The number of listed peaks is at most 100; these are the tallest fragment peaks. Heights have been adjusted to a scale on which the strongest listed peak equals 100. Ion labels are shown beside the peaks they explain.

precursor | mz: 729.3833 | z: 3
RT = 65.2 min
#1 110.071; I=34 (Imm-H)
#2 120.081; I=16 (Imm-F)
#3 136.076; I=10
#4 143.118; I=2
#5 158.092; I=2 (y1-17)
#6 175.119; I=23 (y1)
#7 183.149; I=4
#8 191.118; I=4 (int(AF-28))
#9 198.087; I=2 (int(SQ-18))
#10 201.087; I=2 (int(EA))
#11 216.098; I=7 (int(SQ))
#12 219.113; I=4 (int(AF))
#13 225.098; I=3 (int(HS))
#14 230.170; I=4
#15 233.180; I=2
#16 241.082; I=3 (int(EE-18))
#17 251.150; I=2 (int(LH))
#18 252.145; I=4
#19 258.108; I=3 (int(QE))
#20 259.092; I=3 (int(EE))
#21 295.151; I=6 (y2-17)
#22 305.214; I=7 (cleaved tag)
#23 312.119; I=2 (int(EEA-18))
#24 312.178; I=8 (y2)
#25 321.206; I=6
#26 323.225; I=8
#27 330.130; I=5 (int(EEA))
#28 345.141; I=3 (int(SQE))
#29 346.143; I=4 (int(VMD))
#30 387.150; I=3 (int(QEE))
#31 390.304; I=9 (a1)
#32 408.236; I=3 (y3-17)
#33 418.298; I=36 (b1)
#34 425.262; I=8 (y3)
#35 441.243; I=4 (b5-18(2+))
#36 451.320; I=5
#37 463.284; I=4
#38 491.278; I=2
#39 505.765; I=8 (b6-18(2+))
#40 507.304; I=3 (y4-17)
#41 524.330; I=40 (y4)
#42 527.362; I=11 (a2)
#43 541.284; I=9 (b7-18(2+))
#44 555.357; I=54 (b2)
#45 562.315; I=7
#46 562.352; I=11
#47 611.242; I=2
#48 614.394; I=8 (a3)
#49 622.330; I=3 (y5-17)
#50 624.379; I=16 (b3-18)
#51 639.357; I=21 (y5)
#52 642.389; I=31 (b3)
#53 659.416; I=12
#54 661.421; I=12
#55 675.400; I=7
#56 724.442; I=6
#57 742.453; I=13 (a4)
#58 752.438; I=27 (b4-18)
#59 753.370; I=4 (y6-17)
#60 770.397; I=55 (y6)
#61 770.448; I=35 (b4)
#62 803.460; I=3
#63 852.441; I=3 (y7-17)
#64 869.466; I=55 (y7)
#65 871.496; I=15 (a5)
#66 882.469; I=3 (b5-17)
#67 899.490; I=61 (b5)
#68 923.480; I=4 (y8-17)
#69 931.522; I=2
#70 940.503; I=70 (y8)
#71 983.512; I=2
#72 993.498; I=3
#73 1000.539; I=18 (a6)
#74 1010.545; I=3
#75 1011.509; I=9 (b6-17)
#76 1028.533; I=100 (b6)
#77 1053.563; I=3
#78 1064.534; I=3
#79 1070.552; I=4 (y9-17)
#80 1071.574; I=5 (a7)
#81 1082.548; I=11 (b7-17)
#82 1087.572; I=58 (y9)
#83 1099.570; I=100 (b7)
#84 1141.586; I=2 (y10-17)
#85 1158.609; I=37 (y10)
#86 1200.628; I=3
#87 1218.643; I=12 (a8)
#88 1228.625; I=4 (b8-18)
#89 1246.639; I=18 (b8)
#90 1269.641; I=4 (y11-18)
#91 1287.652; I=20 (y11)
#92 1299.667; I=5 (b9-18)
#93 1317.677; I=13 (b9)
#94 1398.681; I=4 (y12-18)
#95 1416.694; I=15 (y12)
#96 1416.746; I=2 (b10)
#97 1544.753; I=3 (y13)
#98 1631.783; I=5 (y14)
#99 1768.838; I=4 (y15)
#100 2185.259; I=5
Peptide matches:
* [TMTpro]-IHSQEEAFAVMDVLHR (confidence 99%)
Modified residues: a TMTpro tag on the N-terminus | Theoretical neutral mass: 2185.1275 Da | Mass error: +0.3 ppm | Share of listed intensity explained: 90% | Measured neutral mass: 2185.128 Da

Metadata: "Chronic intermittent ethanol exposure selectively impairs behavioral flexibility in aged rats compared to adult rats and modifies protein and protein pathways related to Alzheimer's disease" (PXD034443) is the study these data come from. This sample is of Rattus norvegicus origin. Conditions of this sample: material: hippocampus; time: aged (70 weeks old at start); tmt mix: ethanol gavage and water gavage rats; fraction: 24. enzyme=trypsin. The mass spectrometer used for acquisition was Q Exactive HF.